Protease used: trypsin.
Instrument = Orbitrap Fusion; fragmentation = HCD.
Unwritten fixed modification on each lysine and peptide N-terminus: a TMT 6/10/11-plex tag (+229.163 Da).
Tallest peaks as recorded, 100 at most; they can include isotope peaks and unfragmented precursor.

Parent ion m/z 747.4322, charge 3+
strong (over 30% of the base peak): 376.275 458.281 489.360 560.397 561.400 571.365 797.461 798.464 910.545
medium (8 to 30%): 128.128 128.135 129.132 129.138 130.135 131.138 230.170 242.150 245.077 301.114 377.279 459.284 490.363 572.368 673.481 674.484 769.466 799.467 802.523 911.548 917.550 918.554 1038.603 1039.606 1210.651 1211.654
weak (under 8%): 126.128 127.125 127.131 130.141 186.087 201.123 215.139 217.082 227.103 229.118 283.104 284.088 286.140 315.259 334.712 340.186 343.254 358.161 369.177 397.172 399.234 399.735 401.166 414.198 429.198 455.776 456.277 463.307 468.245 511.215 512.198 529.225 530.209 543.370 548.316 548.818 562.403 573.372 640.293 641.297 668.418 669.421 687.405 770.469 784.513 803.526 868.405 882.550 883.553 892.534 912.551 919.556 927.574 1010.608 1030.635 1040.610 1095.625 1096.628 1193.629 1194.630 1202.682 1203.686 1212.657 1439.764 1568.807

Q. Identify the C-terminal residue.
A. Lysine [K].

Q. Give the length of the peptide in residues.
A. Peptide length = 16 residues.

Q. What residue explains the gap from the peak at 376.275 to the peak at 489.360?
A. Gap of 113.085 observed, consistent with residue mass 113.084 for leucine or isoleucine (L/I).

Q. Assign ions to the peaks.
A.
| m/z | ion |
|---|---|
| 376.275 | y1 +K |
| 489.360 | y2 +I |
| 560.397 | y3 +A |
| 673.481 | y4 +I |
| 802.523 | y5 +E |
| 917.550 | y6 +D |
| 1030.635 | y7 +I |
| 1202.682 | y9 +GD |
| 343.254 | b1 +I |
| 458.281 | b2 +D |
| 571.365 | b3 +L |
| 668.418 | b4 +P |
| 797.461 | b5 +E |
| 910.545 | b6 +L |
| 1038.603 | b7 +Q |
| 1095.625 | b8 +G |
| 1210.651 | b9 +D |
| 784.513 | y5-H2O |
| 892.534 | b6-H2O |
| 1193.629 | b9-NH3 |
| 315.259 | a1 |
| 543.370 | a3 |
| 769.466 | a5 |
| 882.550 | a6 |
| 1010.608 | a7 |
| 186.087 | internal QG |
| 201.123 | internal DL-CO |
| 217.082 | internal DE-CO |
| 227.103 | internal PE |
| 229.118 | internal DL |
| 242.150 | internal LQ |
| 245.077 | internal DE |
| 286.140 | internal GDI |
| 301.114 | internal QGD |
| 340.186 | internal LPE |
| 358.161 | internal IDE |
| 401.166 | internal GDID |
| 414.198 | internal LQGD |
| 429.198 | internal DEIA |
| 468.245 | internal PELQ |
| 640.293 | internal PELQGD |
| 230.170 | intact tag |
| 126.128 | reporter ion |
| 127.125 | reporter ion |
| 127.131 | reporter ion |
| 128.128 | reporter ion |
| 128.135 | reporter ion |
| 129.132 | reporter ion |
| 129.138 | reporter ion |
| 130.135 | reporter ion |
| 130.141 | reporter ion |
| 131.138 | reporter ion |
| 377.279 | y1 M+1 |
| 459.284 | b2 M+1 |
| 490.363 | y2 M+1 |
| 561.400 | y3 M+1 |
| 562.403 | y3 M+2 |
| 572.368 | b3 M+1 |
| 573.372 | b3 M+2 |
| 641.297 | internal PELQGD M+1 |
| 669.421 | b4 M+1 |
| 674.484 | y4 M+1 |
| 770.469 | a5 M+1 |
| 798.464 | b5 M+1 |
| 799.467 | b5 M+2 |
| 803.526 | y5 M+1 |
| 883.553 | a6 M+1 |
| 911.548 | b6 M+1 |
| 912.551 | b6 M+2 |
| 918.554 | y6 M+1 |
| 919.556 | y6 M+2 |
| 1039.606 | b7 M+1 |
| 1040.610 | b7 M+2 |
| 1096.628 | b8 M+1 |
| 1194.630 | b9-NH3 M+1 |
| 1203.686 | y9 M+1 |
| 1211.654 | b9 M+1 |
| 1212.657 | b9 M+2 |

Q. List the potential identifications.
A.
* IDLPELQGDIDEIAIK (confidence 0.99)

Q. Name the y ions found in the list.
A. y1, y2, y3, y4, y5, y6, y7 and y9.

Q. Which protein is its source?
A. Inosine triphosphate pyrophosphatase (CG8891, Q9VMW7), residues 35 to 50.